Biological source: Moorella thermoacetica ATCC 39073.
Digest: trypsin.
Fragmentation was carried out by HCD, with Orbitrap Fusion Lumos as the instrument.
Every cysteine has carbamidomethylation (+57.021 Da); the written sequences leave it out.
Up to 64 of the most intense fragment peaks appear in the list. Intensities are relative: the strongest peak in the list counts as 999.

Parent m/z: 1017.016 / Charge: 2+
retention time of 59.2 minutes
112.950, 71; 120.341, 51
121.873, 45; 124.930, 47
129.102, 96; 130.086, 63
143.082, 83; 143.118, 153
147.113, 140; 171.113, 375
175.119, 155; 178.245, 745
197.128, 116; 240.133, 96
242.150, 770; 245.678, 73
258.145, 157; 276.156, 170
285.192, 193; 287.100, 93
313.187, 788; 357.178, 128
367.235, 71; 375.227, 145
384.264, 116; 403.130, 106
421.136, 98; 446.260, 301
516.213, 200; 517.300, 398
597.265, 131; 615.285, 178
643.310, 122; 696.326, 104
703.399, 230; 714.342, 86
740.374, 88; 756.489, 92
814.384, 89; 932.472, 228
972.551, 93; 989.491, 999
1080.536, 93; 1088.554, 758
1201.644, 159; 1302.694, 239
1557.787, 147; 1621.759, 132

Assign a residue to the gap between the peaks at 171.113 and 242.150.
The spacing of 71.037 matches alanine (A), whose residue mass is 71.037.

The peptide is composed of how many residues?
Peptide length = 22 residues.

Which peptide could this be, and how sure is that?
AVAAVDGM[+15.9949]TIVGGGDSVAAVEK
Certainty: 0.99

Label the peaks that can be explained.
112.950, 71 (n/a); 120.341, 51 (n/a)
121.873, 45 (n/a); 124.930, 47 (n/a)
129.102, 96 (y_1-H2O); 130.086, 63 (y_1-NH3)
143.082, 83 (internal AA); 143.118, 153 (a_2)
147.113, 140 (y_1); 171.113, 375 (b_2)
175.119, 155 (n/a); 178.245, 745 (n/a)
197.128, 116 (n/a); 240.133, 96 (n/a)
242.150, 770 (b_3); 245.678, 73 (n/a)
258.145, 157 (y_2-H2O); 276.156, 170 (y_2)
285.192, 193 (a_4); 287.100, 93 (internal GGGD)
313.187, 788 (b_4); 357.178, 128 (internal AAVD)
367.235, 71 (n/a); 375.227, 145 (y_3)
384.264, 116 (n/a); 403.130, 106 (n/a)
421.136, 98 (internal DGM[+15.9949]T); 446.260, 301 (y_4)
516.213, 200 (n/a); 517.300, 398 (y_5)
597.265, 131 (n/a); 615.285, 178 (n/a)
643.310, 122 (n/a); 696.326, 104 (n/a)
703.399, 230 (y_7); 714.342, 86 (n/a)
740.374, 88 (n/a); 756.489, 92 (n/a)
814.384, 89 (b_9-H2O); 932.472, 228 (y_10)
972.551, 93 (n/a); 989.491, 999 (y_11)
1080.536, 93 (n/a); 1088.554, 758 (y_12)
1201.644, 159 (y_13); 1302.694, 239 (y_14)
1557.787, 147 (y_17-CH4SO); 1621.759, 132 (y_17)